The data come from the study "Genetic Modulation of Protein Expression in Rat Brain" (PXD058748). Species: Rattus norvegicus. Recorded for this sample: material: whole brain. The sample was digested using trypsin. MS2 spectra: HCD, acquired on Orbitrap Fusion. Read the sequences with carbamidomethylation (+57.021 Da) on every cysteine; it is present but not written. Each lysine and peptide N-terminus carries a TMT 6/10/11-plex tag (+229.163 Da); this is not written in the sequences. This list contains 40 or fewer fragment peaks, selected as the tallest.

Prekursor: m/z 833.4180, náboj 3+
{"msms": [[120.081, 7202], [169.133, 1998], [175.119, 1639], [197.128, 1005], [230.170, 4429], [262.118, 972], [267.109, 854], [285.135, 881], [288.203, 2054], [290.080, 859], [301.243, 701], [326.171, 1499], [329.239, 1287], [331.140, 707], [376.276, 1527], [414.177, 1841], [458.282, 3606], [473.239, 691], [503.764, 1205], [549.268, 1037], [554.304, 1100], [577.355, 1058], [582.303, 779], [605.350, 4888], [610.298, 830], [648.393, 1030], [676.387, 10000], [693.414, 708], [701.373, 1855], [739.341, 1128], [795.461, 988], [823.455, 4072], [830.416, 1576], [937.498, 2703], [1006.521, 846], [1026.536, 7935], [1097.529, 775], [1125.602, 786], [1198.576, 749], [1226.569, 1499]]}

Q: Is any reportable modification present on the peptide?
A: Modifications to report: none.

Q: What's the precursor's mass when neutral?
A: 2497.232 Da, found by subtracting 1.00728 from the m/z and multiplying the difference by 3.

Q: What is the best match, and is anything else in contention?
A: VEFAFNCEFVPVEFHEIR
Reliability: confident, 99%

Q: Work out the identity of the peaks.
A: 120.081 = imm F | 169.133 = internal VP-CO | 175.119 = y1 | 197.128 = internal VP | 230.170 = whole tag | 262.118 = internal FN | 267.109 = internal HE | 285.135 = internal FH | 288.203 = y2 | 290.080 = internal CE | 301.243 = a1 | 326.171 = internal PVE | 329.239 = b1 | 414.177 = internal EFH | 458.282 = b2 | 473.239 = internal EFVP | 554.304 = y4 | 577.355 = a3 | 605.350 = b3 | 610.298 = internal PVEFH | 648.393 = a4 | 676.387 = b4 | 701.373 = y5 | 739.341 = internal PVEFHE | 795.461 = a5 | 823.455 = b5 | 830.416 = y6 | 937.498 = b6 | 1026.536 = y8 | 1097.529 = b7 | 1125.602 = y9 | 1198.576 = a8 | 1226.569 = b8

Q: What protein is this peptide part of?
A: SET binding factor 2 (Sbf2, A0A8I6A009), residues 1385 to 1402.